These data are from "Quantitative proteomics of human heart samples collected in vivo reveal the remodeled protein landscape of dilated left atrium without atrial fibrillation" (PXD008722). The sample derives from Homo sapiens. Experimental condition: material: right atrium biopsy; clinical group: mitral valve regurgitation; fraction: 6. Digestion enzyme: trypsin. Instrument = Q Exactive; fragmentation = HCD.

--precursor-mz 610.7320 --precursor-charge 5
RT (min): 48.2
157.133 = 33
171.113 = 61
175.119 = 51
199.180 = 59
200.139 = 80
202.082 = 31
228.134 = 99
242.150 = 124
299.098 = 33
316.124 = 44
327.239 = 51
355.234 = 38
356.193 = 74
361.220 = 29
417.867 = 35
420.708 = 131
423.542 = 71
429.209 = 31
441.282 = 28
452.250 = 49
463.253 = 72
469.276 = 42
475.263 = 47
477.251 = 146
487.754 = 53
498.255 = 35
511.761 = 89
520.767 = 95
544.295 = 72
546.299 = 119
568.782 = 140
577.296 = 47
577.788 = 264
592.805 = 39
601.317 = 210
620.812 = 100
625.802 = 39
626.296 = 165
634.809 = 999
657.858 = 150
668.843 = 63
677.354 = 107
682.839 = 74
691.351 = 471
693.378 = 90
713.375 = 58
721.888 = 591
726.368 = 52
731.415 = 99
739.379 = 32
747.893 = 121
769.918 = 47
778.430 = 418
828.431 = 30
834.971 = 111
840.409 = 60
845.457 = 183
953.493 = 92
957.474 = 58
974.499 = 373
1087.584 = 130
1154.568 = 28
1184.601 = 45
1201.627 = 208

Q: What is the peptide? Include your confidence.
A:
- FRGHLDNISNNLLIGAINIENGKANSVR - near certain, 99%

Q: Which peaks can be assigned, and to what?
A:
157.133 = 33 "unknown"
171.113 = 61 "IG internal"
175.119 = 51 "y1"
199.180 = 59 "unknown"
200.139 = 80 "KA internal"
202.082 = 31 "SN internal"
228.134 = 99 "NI internal"
242.150 = 124 "IGA internal"
299.098 = 33 "unknown"
316.124 = 44 "SNN internal"
327.239 = 51 "unknown"
355.234 = 38 "LIGA internal"
356.193 = 74 "GAIN internal"
361.220 = 29 "y3"
417.867 = 35 "unknown"
420.708 = 131 "b7^2"
423.542 = 71 "b11^3"
429.209 = 31 "NISN internal"
441.282 = 28 "unknown"
452.250 = 49 "unknown"
463.253 = 72 "unknown"
469.276 = 42 "unknown"
475.263 = 47 "y4"
477.251 = 146 "b8^2"
487.754 = 53 "y9^2"
498.255 = 35 "b4"
511.761 = 89 "b9-18^2"
520.767 = 95 "b9^2"
544.295 = 72 "y10^2"
546.299 = 119 "y5"
568.782 = 140 "b10-18^2"
577.296 = 47 "unknown"
577.788 = 264 "b10^2"
592.805 = 39 "y11-17^2"
601.317 = 210 "y11^2"
620.812 = 100 "unknown"
625.802 = 39 "b11-18^2"
626.296 = 165 "b11-17^2"
634.809 = 999 "b11^2"
657.858 = 150 "y12^2"
668.843 = 63 "unknown"
677.354 = 107 "unknown"
682.839 = 74 "b12-17^2"
691.351 = 471 "b12^2"
693.378 = 90 "y13^2"
713.375 = 58 "y14-17^2"
721.888 = 591 "y14^2"
726.368 = 52 "b6"
731.415 = 99 "y7"
739.379 = 32 "b13-17^2"
747.893 = 121 "b13^2"
769.918 = 47 "y15-17^2"
778.430 = 418 "y15^2"
828.431 = 30 "y8-17"
834.971 = 111 "y16^2"
840.409 = 60 "b7"
845.457 = 183 "y8"
953.493 = 92 "b8"
957.474 = 58 "y9-17"
974.499 = 373 "y9"
1087.584 = 130 "y10"
1154.568 = 28 "b10"
1184.601 = 45 "y11-17"
1201.627 = 208 "y11"

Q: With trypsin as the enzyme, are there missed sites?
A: Missed cleavage count: 2; located after R2 and K23.

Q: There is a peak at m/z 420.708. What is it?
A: For m/z 420.708, the assignment is b7^2: the first 7 residues (FRGHLDN), charge 2+.

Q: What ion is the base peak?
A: Ion b11^2 is the peak at m/z 634.809: the first 11 residues (FRGHLDNISNN), charge 2+.